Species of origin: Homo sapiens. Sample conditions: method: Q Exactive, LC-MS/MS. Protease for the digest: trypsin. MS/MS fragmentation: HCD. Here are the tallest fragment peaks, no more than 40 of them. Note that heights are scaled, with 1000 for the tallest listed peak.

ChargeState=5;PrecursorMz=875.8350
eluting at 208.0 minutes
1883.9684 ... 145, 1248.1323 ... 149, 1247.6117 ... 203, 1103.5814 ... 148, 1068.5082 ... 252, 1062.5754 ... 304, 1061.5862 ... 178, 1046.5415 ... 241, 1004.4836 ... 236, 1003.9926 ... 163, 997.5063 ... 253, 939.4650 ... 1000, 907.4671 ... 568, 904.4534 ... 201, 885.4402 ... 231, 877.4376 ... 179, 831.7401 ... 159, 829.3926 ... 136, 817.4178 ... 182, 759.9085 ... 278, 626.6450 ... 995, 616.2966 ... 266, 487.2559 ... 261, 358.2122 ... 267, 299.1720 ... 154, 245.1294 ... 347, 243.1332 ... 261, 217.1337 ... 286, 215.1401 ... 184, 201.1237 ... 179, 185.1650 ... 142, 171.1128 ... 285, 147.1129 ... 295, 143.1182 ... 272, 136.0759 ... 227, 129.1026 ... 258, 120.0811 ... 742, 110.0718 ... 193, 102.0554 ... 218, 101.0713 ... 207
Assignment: AVQGFFTSNNATRDFLLPFLEEPM[Oxidation]DTEADLQFRPRTGK (probable)
Chemical formula: C195H296N52O61S
Calculated monoisotopic mass: 4374.1379 Da
From protein: 26S proteasome non-ATPase regulatory subunit 3 (PSMD3, O43242)
Protein positions: 116-153
Protein's organism: Homo sapiens
Measured neutral mass: 4374.139 Da
Assigned peaks:
immonium Q 101.07
immonium E 102.06
immonium F 120.08
y1-H2O 129.10
a2 143.12
y1 147.11
b2 171.11
int LE-CO 215.14
int PF-CO 217.13
int LE 243.13
int PF 245.13
b3 299.17
int LPF 358.21
int PFLE 487.26
int PFLEE 616.30
y16 3+ 626.65
y13 2+ 759.91
y14 2+ 817.42
y21 3+ 831.74
b16 2+ 885.44
y16-CH4SO 2+ 907.47
y16 2+ 939.47
y17 2+ 1003.99
y26 3+ 1046.54
y18 2+ 1068.51